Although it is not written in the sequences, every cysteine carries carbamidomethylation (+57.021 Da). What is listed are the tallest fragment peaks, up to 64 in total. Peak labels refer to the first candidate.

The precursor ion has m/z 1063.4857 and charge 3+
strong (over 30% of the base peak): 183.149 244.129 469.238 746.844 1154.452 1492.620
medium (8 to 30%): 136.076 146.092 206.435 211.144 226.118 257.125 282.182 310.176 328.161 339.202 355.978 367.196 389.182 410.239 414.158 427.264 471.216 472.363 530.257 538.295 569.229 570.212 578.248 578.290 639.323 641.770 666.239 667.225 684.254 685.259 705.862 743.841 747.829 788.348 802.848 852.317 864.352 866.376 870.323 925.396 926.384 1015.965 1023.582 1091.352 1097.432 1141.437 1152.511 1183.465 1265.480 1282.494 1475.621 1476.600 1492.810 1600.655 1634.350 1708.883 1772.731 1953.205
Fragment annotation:
m/z 310.176: y2 +YK
m/z 367.196: y3 +G
m/z 530.257: y4 +Y
m/z 788.348: y7 +SGN
m/z 925.396: y8 +H
m/z 641.770: y12^2
m/z 746.844: y14^2 +PL
m/z 257.125: y4-NH3^2
m/z 1475.621: y14-NH3
m/z 866.376: y16-NH3^2
m/z 569.229: b5-H2O
m/z 570.212: b5-NH3
m/z 684.254: b6-NH3
m/z 870.323: b7-NH3
m/z 926.384: b8-H2O
m/z 1141.437: b10-H2O
m/z 282.182: int(PIA)
m/z 328.161: int(AQQ)
m/z 339.202: int(QPI)
m/z 410.239: int(QPIA)
m/z 538.295: int(PIAQQ)
m/z 136.076: immonium Y
Proposed peptide: QTN(+0.98)NQNWGSQPIAQQPLQGGDHSGNYGYK - 0.30; else QTNN(+0.98)QNWGSQPIAQQPLQGGDHSGNYGYK - 0.15; else QTNNQ(+0.98)NWGSQPIAQQPLQGGDHSGNYGYK - 0.10
The doubt is over which residue is modified.
Observed mass: 3187.435 Da

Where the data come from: The sample was taken from Homo sapiens. Conditions of this sample: clinical group: histologically normal; time: adult; material: CD8+ T cells; extract: basic reversed-phase peptide fractionation; method: basic reversed-phase fractionation, LTQ Orbitrap Elite; fraction: 06. Peptides were produced with trypsin as the protease. Fragmentation technique: HCD.